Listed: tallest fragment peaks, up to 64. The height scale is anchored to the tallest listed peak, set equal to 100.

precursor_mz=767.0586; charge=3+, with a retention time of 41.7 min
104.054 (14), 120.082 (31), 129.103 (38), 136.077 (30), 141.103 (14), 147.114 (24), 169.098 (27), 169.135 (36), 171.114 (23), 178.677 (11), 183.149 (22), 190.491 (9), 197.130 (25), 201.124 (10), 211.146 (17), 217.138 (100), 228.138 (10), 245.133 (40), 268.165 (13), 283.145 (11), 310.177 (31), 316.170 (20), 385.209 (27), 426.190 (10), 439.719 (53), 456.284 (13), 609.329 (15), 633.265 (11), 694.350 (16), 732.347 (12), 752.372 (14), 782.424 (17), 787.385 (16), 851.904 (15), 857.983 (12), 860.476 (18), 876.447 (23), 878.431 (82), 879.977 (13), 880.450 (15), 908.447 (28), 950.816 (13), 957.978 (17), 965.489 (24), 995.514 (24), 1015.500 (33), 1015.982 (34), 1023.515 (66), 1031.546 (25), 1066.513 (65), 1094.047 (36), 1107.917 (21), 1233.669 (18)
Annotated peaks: y1 +K (147.114), y5 (609.329), y8 +PGD (878.431), y8++ (439.719), y10 +TS (1066.513), y16++ (851.904), y17++ +I (908.447), y18++ +V (957.978), y19++ +D (1015.500), b2 +LG (171.114), b4 +VD (385.209), b9 (876.447), b10 +F (1023.515), b12 +PI (1233.669), y1-H2O (129.103), internal-PI-CO (183.149), internal-PI (211.146), immonium F (120.082), immonium Y (136.077)
Best hit: LGVDVIEAGFPITSPGDYEAVK with a sodium ion in place of a proton (+21.982 Da) (unlocalised)
Reliability: probable
Protein match: 2-isopropylmalate synthase (leuA, A0A1M6E579)

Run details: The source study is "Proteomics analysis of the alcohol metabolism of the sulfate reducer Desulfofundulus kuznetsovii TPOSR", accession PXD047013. The sample material stems from Desulfofundulus sp. TPOSR. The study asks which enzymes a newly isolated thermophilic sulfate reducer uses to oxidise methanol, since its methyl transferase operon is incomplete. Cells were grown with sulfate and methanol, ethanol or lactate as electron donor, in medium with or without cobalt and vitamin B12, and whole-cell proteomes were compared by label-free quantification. Experimental condition: strain: TPOSR (DSM 110707); genome: GCF_011393055.1; material: cells; treatment: lactate (20 mM) as electron donor; time: mid-exponential phase. The protease used was trypsin. Acquired on Orbitrap Exploris 480 with HCD.